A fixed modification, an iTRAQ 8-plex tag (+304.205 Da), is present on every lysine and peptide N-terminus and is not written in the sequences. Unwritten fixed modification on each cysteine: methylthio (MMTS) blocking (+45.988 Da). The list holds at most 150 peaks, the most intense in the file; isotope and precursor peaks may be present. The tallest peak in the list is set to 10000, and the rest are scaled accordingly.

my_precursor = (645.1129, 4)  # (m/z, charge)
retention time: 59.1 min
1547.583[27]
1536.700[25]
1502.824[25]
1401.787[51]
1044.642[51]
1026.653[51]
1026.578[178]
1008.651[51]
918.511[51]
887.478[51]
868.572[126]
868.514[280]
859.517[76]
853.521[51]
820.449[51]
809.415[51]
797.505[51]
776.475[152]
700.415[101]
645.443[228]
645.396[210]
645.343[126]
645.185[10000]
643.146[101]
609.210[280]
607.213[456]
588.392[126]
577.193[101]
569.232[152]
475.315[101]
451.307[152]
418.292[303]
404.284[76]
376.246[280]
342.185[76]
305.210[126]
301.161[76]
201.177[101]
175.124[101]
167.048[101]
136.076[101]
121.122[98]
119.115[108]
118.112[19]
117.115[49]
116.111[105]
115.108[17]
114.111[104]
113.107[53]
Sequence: AVIGMTAGATGAFVGTPAEVALIR
Probability correct: 90%
Modified residues: only the fixed ones
Calculated monoisotopic mass: 2576.4303 Da
Bonds covered: 7 of 23
Organism: Homo sapiens
Observed mass: 2576.422 Da
Residues whose order the peaks leave open: G4-M5, T6-V14, G15-T16, P17-A18, E19-R24
Peak assignments: 700.415 (y6); 868.514 (y8); 1026.578 (y10); 376.246 (b1); 475.315 (b2); 588.392 (b3); 776.475 (b5); 859.517 (b6-H2O); 305.210 (cleaved tag); 113.107 (reporter); 114.111 (reporter); 115.108 (reporter); 116.111 (reporter); 117.115 (reporter); 118.112 (reporter); 119.115 (reporter); 121.122 (reporter)

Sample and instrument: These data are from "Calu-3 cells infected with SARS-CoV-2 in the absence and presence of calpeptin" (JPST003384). The biological source of the sample is Homo sapiens. Sample details: strain: Calu-3; material: cells. Enzyme: trypsin. The experiment used TripleTOF 5600 as its mass spectrometer.